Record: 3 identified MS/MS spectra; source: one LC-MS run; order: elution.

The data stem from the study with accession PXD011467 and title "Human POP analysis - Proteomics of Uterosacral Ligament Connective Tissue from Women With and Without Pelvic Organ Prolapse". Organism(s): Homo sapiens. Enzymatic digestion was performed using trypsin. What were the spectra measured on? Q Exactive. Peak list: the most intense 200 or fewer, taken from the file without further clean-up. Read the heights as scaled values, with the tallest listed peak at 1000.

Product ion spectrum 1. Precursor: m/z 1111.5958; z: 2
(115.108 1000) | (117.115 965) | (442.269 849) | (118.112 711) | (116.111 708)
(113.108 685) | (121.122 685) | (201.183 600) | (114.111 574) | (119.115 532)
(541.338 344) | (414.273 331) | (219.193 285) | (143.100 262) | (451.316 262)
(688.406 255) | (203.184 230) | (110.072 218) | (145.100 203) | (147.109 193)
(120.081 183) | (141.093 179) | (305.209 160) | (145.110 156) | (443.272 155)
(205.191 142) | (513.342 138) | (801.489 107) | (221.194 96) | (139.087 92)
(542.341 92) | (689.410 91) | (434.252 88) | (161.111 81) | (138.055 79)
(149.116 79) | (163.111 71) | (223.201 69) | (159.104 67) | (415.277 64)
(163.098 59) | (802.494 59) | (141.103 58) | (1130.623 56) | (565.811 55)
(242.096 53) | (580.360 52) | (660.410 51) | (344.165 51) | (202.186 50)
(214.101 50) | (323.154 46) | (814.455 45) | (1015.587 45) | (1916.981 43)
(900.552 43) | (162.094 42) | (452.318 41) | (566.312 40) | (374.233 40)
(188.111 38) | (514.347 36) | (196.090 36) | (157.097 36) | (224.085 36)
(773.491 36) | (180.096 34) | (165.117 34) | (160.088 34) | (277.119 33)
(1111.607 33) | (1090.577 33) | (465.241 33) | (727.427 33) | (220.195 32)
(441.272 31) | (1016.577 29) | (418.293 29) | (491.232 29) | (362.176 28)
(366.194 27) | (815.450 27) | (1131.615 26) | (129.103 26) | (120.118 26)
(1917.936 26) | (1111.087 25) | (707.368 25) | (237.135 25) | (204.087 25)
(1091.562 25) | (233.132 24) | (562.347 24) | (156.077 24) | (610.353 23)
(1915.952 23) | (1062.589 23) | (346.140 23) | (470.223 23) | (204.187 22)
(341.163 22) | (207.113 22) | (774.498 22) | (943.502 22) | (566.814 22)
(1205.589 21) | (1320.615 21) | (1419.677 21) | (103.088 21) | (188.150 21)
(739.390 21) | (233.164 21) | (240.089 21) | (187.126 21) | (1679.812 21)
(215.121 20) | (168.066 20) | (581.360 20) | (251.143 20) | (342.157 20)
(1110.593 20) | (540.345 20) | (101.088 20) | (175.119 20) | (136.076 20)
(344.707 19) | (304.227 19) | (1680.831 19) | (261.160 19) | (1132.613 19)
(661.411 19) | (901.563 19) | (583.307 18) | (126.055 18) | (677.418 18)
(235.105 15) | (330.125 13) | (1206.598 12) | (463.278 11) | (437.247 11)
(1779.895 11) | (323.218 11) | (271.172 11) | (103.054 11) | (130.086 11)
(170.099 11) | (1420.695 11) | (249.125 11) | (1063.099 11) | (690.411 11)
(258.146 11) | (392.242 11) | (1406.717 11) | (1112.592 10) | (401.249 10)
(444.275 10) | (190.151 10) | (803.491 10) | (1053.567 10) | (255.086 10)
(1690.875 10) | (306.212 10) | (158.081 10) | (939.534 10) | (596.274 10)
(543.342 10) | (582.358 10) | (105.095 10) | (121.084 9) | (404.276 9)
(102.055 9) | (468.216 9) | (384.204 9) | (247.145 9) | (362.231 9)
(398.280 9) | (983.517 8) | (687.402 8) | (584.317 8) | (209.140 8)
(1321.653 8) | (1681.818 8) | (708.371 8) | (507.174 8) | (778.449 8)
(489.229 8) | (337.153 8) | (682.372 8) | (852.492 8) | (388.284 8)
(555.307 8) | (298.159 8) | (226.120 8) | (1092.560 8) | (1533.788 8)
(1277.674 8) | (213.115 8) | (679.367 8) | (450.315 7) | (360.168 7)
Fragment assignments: 451.32 = y1; 580.36 = y2; 727.43 = y3; 814.46 = y4; 943.50 = y5; 1090.58 = y6; 1205.59 = y7; 1320.62 = y8; 1419.68 = y9; 1679.81 = y11; 442.27 = b1; 541.34 = b2; 688.41 = b3; 801.49 = b4; 900.55 = b5; 1015.59 = b6; 1130.62 = b7; 565.81 = b7++; 1277.67 = b8; 1406.72 = b9; 562.35 = y2-H2O; 414.27 = a1; 513.34 = a2; 660.41 = a3; 773.49 = a4; 1110.59 = p++; 507.17 = internal DDFE; 102.06 = immonium E; 110.07 = immonium H; 305.21 = whole tag; 113.11 = reporter ion; 114.11 = reporter ion; 115.11 = reporter ion; 116.11 = reporter ion; 117.12 = reporter ion; 118.11 = reporter ion; 119.12 = reporter ion; 120.12 = reporter ion; 121.12 = reporter ion; 306.21 = whole tag isotope; 415.28 = a1 isotope; 443.27 = b1 isotope; 444.28 = b1 2nd isotope; 452.32 = y1 isotope; 514.35 = a2 isotope; 542.34 = b2 isotope; 543.34 = b2 2nd isotope; 566.31 = b7++ isotope; 566.81 = b7++ 2nd isotope; 581.36 = y2 isotope; 582.36 = y2 2nd isotope; 661.41 = a3 isotope; 689.41 = b3 isotope; 690.41 = b3 2nd isotope; 774.50 = a4 isotope; 802.49 = b4 isotope; 803.49 = b4 2nd isotope; 901.56 = b5 isotope; 1111.09 = p++ isotope; 1206.60 = y7 isotope
Proposed peptides: {"[iTRAQ8plex]-HVFIVDDFESFEK[iTRAQ8plex] picked at isotope +2": "confident"}

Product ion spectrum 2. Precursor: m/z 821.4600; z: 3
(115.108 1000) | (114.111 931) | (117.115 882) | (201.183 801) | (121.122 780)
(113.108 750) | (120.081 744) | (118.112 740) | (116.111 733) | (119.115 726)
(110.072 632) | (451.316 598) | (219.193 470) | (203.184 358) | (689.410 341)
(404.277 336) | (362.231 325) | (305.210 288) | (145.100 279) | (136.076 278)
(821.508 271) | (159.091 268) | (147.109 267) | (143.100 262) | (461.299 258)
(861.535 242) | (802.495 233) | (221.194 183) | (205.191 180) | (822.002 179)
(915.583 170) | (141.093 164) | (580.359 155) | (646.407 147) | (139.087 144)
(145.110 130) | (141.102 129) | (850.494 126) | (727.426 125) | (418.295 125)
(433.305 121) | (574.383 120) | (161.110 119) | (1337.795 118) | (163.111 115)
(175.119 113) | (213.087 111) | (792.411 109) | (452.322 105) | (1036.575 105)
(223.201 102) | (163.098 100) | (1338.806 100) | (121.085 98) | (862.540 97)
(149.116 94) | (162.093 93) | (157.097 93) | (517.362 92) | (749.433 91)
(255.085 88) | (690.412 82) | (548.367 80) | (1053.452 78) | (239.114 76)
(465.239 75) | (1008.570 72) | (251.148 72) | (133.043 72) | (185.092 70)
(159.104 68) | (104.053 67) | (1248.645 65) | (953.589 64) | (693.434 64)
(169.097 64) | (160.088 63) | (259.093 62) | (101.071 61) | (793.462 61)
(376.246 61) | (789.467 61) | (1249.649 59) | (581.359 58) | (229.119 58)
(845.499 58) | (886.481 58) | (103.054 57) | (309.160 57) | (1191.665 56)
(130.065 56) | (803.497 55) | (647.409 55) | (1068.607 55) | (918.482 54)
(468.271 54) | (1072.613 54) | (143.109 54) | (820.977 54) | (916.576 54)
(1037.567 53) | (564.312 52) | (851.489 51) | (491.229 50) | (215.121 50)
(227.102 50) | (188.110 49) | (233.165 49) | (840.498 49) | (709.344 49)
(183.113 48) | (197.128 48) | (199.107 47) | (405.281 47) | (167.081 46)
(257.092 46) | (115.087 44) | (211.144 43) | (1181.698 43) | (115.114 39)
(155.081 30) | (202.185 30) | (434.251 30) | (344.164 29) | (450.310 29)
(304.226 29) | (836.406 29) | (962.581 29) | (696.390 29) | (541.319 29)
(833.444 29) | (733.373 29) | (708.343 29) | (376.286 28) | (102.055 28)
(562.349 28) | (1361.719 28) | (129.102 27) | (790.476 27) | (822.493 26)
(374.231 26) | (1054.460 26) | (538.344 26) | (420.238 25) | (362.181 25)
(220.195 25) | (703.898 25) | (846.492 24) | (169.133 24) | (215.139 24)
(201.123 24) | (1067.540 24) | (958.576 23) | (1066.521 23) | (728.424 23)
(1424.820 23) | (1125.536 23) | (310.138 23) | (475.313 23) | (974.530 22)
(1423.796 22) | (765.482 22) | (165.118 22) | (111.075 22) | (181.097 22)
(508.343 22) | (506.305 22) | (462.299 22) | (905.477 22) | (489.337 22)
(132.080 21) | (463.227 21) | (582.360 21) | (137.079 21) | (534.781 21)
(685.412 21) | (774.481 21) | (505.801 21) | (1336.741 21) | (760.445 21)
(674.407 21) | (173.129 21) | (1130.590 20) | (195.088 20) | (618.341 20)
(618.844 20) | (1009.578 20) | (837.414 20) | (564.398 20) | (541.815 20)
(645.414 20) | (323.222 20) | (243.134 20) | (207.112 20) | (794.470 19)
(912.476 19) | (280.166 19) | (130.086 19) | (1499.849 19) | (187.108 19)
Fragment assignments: 451.32 = y1; 580.36 = y2; 693.43 = y3; 861.54 = y5; 962.58 = y6; 1424.82 = y10; 404.28 = b1; 517.36 = b2; 646.41 = b3; 793.46 = b4; 850.49 = b5; 1036.58 = b6; 1248.65 = b8; 1361.72 = b9; 433.31 = y1-H2O; 562.35 = y2-H2O; 374.23 = y4-NH3++; 541.32 = y7-H2O++; 703.90 = y10-H2O++; 376.29 = a1; 765.48 = a4; 822.49 = a5; 1008.57 = a6; 463.23 = internal PDLH; 102.06 = immonium E; 110.07 = immonium H; 159.09 = immonium W; 305.21 = whole tag; 113.11 = reporter ion; 114.11 = reporter ion; 115.11 = reporter ion; 115.11 = reporter ion; 116.11 = reporter ion; 117.12 = reporter ion; 118.11 = reporter ion; 119.12 = reporter ion; 121.12 = reporter ion; 111.08 = immonium H isotope; 405.28 = b1 isotope; 452.32 = y1 isotope; 541.82 = y7-H2O++ isotope; 581.36 = y2 isotope; 582.36 = y2 2nd isotope; 647.41 = b3 isotope; 794.47 = b4 isotope; 862.54 = y5 isotope; 1009.58 = a6 isotope; 1249.65 = b8 isotope
Proposed peptides: {"[iTRAQ8plex]-VLEFGWPDLHTPALEK[iTRAQ8plex] picked at isotope +2": "confident"}

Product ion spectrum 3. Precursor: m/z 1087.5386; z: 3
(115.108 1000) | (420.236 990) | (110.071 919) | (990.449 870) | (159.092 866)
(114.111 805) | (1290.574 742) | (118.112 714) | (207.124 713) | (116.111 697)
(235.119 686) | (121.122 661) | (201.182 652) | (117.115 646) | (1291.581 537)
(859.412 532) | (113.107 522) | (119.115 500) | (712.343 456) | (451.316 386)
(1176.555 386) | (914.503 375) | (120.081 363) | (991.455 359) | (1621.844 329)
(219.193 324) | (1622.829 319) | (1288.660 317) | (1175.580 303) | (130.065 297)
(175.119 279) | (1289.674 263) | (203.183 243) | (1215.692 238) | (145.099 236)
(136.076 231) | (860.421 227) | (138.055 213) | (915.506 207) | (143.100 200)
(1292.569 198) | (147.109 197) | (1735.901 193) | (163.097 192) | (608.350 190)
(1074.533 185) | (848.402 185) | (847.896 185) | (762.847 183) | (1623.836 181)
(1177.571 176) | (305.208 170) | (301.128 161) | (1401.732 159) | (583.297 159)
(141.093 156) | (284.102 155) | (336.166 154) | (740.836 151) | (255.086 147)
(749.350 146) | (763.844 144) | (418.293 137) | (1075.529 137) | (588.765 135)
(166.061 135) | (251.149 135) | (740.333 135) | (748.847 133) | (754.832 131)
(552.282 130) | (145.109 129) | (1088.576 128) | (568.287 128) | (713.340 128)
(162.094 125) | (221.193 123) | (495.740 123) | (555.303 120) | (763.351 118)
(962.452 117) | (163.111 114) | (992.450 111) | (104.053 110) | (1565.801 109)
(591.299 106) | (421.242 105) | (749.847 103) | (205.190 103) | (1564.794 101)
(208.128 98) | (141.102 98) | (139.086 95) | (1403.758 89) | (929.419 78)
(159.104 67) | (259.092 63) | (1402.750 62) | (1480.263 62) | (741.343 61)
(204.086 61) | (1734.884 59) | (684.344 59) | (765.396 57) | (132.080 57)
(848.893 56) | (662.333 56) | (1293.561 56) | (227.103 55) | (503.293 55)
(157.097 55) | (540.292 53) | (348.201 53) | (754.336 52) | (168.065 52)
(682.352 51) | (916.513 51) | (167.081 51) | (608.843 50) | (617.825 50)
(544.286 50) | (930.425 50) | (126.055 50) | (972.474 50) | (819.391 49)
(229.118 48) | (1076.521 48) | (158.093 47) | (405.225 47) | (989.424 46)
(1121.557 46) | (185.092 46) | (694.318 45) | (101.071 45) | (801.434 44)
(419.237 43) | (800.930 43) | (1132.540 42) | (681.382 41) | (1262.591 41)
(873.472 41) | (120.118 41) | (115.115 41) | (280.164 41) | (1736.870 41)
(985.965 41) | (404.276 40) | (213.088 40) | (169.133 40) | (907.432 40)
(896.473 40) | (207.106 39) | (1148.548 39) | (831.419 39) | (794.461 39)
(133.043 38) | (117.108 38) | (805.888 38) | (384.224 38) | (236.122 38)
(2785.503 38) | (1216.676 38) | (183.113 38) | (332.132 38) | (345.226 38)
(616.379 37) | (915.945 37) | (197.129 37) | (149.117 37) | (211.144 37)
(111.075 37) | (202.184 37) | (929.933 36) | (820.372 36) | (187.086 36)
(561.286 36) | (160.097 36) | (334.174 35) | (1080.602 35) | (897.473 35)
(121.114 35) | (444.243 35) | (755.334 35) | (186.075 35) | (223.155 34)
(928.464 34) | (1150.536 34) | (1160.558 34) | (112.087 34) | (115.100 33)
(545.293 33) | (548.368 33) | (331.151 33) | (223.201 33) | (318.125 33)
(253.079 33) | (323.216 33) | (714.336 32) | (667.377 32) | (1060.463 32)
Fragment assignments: 175.12 = y1; 345.23 = y3; 503.29 = y5; 616.38 = y6; 914.50 = y9; 1074.53 = y10; 1175.58 = y11; 1288.66 = y12; 1401.73 = y13; 1564.79 = y14; 1621.84 = y15; 1734.88 = y16; 420.24 = b1; 583.30 = b2; 712.34 = b3; 859.41 = b4; 990.45 = b5; 1290.57 = b7; 762.85 = b9++; 819.39 = b10++; 847.90 = b11++; 929.42 = b12++; 985.97 = b13++; 158.09 = y1-NH3; 754.34 = b9-NH3++; 555.30 = a2; 684.34 = a3; 831.42 = a4; 962.45 = a5; 157.10 = internal PS-CO; 167.08 = internal PS-H2O; 185.09 = internal PS; 207.12 = internal PH-CO; 223.16 = internal HL-CO; 235.12 = internal PH; 251.15 = internal HL; 301.13 = internal WN; 318.13 = internal MW; 334.17 = internal LGY; 348.20 = internal PHL; 405.23 = internal PHLG; 568.29 = internal PHLGY; 104.05 = immonium M; 110.07 = immonium H; 112.09 = immonium R-NH3; 133.04 = immonium C(cam); 136.08 = immonium Y; 159.09 = immonium W; 113.11 = reporter ion; 114.11 = reporter ion; 115.11 = reporter ion; 115.12 = reporter ion; 116.11 = reporter ion; 117.11 = reporter ion; 117.12 = reporter ion; 118.11 = reporter ion; 119.12 = reporter ion; 120.12 = reporter ion; 121.11 = reporter ion; 121.12 = reporter ion; 111.08 = immonium H isotope; 160.10 = immonium W isotope; 208.13 = internal PH-CO isotope; 236.12 = internal PH isotope; 421.24 = b1 isotope; 713.34 = b3 isotope; 754.83 = b9-NH3++ isotope; 755.33 = b9-NH3++ 2nd isotope; 763.35 = b9++ isotope; 848.40 = b11++ isotope; 860.42 = b4 isotope; 915.51 = y9 isotope; 916.51 = y9 2nd isotope; 991.46 = b5 isotope; 992.45 = b5 2nd isotope; 1075.53 = y10 isotope; 1289.67 = y12 isotope; 1291.58 = b7 isotope; 1565.80 = y14 isotope; 1735.90 = y16 isotope
Proposed peptides: {"[iTRAQ8plex]-DYEFMWNPHLGYILTC[Carbamidomethyl]PSNLGTGLR picked at isotope +2": "confident"}